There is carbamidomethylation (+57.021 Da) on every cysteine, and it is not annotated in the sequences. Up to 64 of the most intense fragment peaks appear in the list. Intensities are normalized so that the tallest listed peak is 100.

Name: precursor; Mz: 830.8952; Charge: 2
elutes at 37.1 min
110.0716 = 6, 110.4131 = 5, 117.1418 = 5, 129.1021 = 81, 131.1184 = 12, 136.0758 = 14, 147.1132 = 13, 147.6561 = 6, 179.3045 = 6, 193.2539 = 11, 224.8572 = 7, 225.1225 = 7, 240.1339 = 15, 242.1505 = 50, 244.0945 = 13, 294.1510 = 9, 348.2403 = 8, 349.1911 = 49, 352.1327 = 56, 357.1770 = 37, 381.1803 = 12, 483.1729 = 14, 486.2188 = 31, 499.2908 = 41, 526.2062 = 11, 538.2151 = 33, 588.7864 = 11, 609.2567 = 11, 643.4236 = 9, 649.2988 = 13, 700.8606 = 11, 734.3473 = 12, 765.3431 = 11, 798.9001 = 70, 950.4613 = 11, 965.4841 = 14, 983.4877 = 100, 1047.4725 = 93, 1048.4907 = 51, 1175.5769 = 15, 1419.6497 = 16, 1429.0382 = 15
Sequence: IQDEKPFSSFTSM(+15.99)K
Posterior probability: 0.99
Other contenders: -
Modifications: oxidation on M13; Chemical formula: C73H113N17O25S; Theoretical neutral mass: 1659.7814 Da; Explained intensity: 54%; Protein match: Ras association domain-containing protein 6 (RASSF6, Q6ZTQ3); Protein's organism: Homo sapiens; Measured neutral mass: 1659.776 Da; Residues the ladder does not order: I1-Q2, P6-T11
Fragment annotation: 147.1132 [y1 +K], 294.1510 [y2 +M(+15.99)], 381.1803 [y3 +S], 1047.4725 [y9], 1175.5769 [y10 +K], 1419.6497 [y12 +DE], 242.1505 [b2 +IQ], 357.1770 [b3 +D], 486.2188 [b4 +E], 129.1021 [y1-H2O], 983.4877 [y9-CH4SO], 765.3431 [y13-H2O++], 225.1225 [b2-NH3], 798.9001 [prec-CH4SO++]

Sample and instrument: This sample is of Homo sapiens origin. Peptides were generated by digestion with trypsin. Acquired with HCD fragmentation.